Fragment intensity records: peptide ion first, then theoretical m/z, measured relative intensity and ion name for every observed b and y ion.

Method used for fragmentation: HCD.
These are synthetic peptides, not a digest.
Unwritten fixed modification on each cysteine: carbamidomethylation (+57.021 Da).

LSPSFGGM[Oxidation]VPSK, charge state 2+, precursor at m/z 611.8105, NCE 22
147.113 ... 1 = y1+
201.123 ... 3 = b2+
331.198 ... 1 = y3+
385.208 ... 1 = b4+
463.226 ... 1 = y9++
511.752 ... 100 = y10++
532.277 ... 2 = b5+
555.268 ... 4 = y11++
589.298 ... 1 = b6+
634.323 ... 1 = y6+
691.344 ... 5 = y7+
838.413 ... 3 = y8+
892.423 ... 1 = b9+
925.445 ... 1 = y9+
1022.498 ... 4 = y10+

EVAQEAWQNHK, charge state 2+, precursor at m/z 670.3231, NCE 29
147.113 ... 13 = y1+
229.118 ... 50 = b2+
284.172 ... 17 = y2+
300.155 ... 12 = b3+
398.215 ... 25 = y3+
428.214 ... 12 = b4+
456.720 ... 5 = y7++
520.749 ... 24 = y8++
526.273 ... 26 = y4+
556.268 ... 95 = y9++
557.257 ... 10 = b5+
605.802 ... 12 = y10++
628.294 ... 6 = b6+
712.353 ... 71 = y5+
783.390 ... 88 = y6+
814.373 ... 5 = b7+
912.432 ... 100 = y7+
1040.491 ... 34 = y8+
1111.528 ... 83 = y9+
1193.533 ... 6 = b10+

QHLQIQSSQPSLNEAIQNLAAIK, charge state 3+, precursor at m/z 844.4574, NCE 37
147.113 ... 66 = y1+
260.197 ... 45 = y2+
266.125 ... 55 = b2+
310.679 ... 7 = b5++
331.234 ... 55 = y3+
374.709 ... 12 = b6++
379.209 ... 84 = b3+
402.271 ... 62 = y4+
418.225 ... 10 = b7++
507.267 ... 89 = b4+
515.355 ... 28 = y5+
525.770 ... 7 = b9++
620.352 ... 100 = b5+
629.398 ... 59 = y6+
731.376 ... 53 = b13++
741.420 ... 20 = y14++
748.410 ... 55 = b6+
757.457 ... 77 = y7+
835.442 ... 27 = b7+
870.541 ... 58 = y8+
922.474 ... 41 = b8+
941.578 ... 58 = y9+
1050.533 ... 50 = b9+
1070.620 ... 27 = y10+
1184.663 ... 50 = y11+
1297.747 ... 13 = y12+
1384.779 ... 11 = y13+
1481.832 ... 24 = y14+

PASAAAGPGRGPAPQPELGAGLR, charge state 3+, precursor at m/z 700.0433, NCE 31
169.097 ... 33 = b2+
175.119 ... 4 = y1+
256.129 ... 29 = b3+
327.166 ... 22 = b4+
398.203 ... 19 = b5+
406.735 ... 9 = y8++
447.233 ... 1 = b11++
469.241 ... 13 = b6+
473.283 ... 4 = y5+
495.759 ... 1 = b12++
519.291 ... 7 = y10++
526.262 ... 4 = b7+
531.278 ... 6 = b13++
579.804 ... 1 = b14++
586.367 ... 7 = y6+
643.834 ... 8 = b15++
715.410 ... 2 = y7+
738.408 ... 1 = y15++
756.881 ... 1 = b17++
786.934 ... 40 = y16++
812.462 ... 34 = y8+
815.445 ... 100 = y17++
836.437 ... 1 = b10+
841.934 ... 1 = b19++
850.963 ... 93 = y18++
877.453 ... 1 = b20++
886.482 ... 70 = y19++
893.459 ... 3 = b11+
922.000 ... 30 = y20++
940.521 ... 1 = y9+
965.516 ... 84 = y21++
1001.035 ... 32 = y22++
1037.574 ... 7 = y10+
1061.549 ... 7 = b13+
1205.664 ... 1 = y12+
1262.685 ... 2 = y13+
1286.660 ... 2 = b15+

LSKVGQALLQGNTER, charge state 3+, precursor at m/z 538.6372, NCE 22
175.119 ... 2 = y1+
201.123 ... 6 = b2+
243.158 ... 1 = b5++
288.640 ... 1 = y5++
304.162 ... 2 = y2+
307.187 ... 1 = b6++
329.218 ... 8 = b3+
342.706 ... 9 = b7++
352.670 ... 22 = y6++
399.248 ... 33 = b8++
405.209 ... 4 = y3+
409.212 ... 28 = y7++
428.287 ... 3 = b4+
455.790 ... 22 = b9++
465.754 ... 6 = y8++
485.308 ... 1 = b5+
501.272 ... 3 = y9++
519.252 ... 10 = y4+
519.819 ... 26 = b10++
548.330 ... 4 = b11++
576.274 ... 92 = y5+
593.812 ... 3 = y11++
605.351 ... 1 = b12++
613.367 ... 7 = b6+
643.347 ... 3 = y12++
684.404 ... 30 = b7+
704.332 ... 100 = y6+
707.394 ... 10 = y13++
750.910 ... 10 = y14++
797.488 ... 51 = b8+
817.416 ... 48 = y7+
910.572 ... 17 = b9+
930.500 ... 3 = y8+

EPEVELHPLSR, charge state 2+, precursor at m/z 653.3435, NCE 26
175.119 ... 6 = y1+
227.103 ... 4 = b2+
262.151 ... 6 = y2+
305.177 ... 2 = y5++
356.145 ... 5 = b3+
361.719 ... 3 = y6++
375.235 ... 3 = y3+
426.240 ... 6 = y7++
455.214 ... 5 = b4+
472.288 ... 100 = y4+
475.775 ... 12 = y8++
540.296 ... 14 = y9++
584.256 ... 5 = b5+
588.822 ... 34 = y10++
609.347 ... 53 = y5+
697.340 ... 6 = b6+
722.431 ... 33 = y6+
834.399 ... 10 = b7+
851.473 ... 41 = y7+
931.452 ... 1 = b8+
950.542 ... 12 = y8+
1044.536 ... 1 = b9+
1079.584 ... 8 = y9+
1131.568 ... 1 = b10+

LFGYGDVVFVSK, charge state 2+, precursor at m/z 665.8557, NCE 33
147.113 ... 21 = y1+
234.145 ... 37 = y2+
261.160 ... 54 = b2+
318.181 ... 32 = b3+
333.213 ... 25 = y3+
480.282 ... 44 = y4+
579.350 ... 22 = y5+
609.314 ... 5 = y11++
678.419 ... 15 = y6+
793.445 ... 10 = y7+
850.467 ... 52 = y8+
1013.530 ... 21 = y9+
1070.552 ... 100 = y10+
1217.620 ... 18 = y11+

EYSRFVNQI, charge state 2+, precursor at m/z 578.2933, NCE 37
132.102 ... 48 = y1+
536.246 ... 65 = b4+
683.315 ... 30 = b5+
782.383 ... 40 = b6+
863.473 ... 47 = y7+
896.426 ... 100 = b7+
1024.485 ... 18 = b8+

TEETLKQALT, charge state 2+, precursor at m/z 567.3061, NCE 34
120.066 ... 42 = y1+
231.098 ... 100 = b2+
233.150 ... 13 = y2+
304.187 ... 1 = y3+
360.140 ... 18 = b3+
415.716 ... 5 = b7++
432.245 ... 3 = y4+
451.235 ... 5 = b8++
452.261 ... 1 = y8++
461.188 ... 12 = b4+
507.777 ... 1 = b9++
560.340 ... 16 = y5+
574.272 ... 9 = b5+
673.424 ... 5 = y6+
702.367 ... 4 = b6+
774.472 ... 6 = y7+
830.425 ... 11 = b7+
901.463 ... 27 = b8+
903.515 ... 9 = y8+
1014.547 ... 3 = b9+
1032.557 ... 1 = y9+

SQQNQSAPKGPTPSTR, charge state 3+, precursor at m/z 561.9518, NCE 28
175.119 ... 1 = y1+
216.098 ... 33 = b2+
230.629 ... 1 = y4++
329.680 ... 2 = y6++
344.156 ... 5 = b3+
358.190 ... 1 = y7++
363.199 ... 1 = y3+
422.238 ... 3 = y8++
458.199 ... 2 = b4+
460.251 ... 8 = y4+
470.764 ... 27 = y9++
506.283 ... 12 = y10++
513.752 ... 1 = b10++
549.799 ... 25 = y11++
561.299 ... 9 = y5+
562.278 ... 16 = b11++
586.258 ... 2 = b5+
613.828 ... 12 = y12++
658.352 ... 6 = y6+
670.849 ... 50 = y13++
673.290 ... 1 = b6+
715.373 ... 15 = y7+
734.879 ... 100 = y14++
744.327 ... 1 = b7+
798.908 ... 1 = y15++
843.468 ... 2 = y8+
940.521 ... 12 = y9+
1011.558 ... 1 = y10+
1026.496 ... 1 = b10+
1098.590 ... 2 = y11+
1226.649 ... 1 = y12+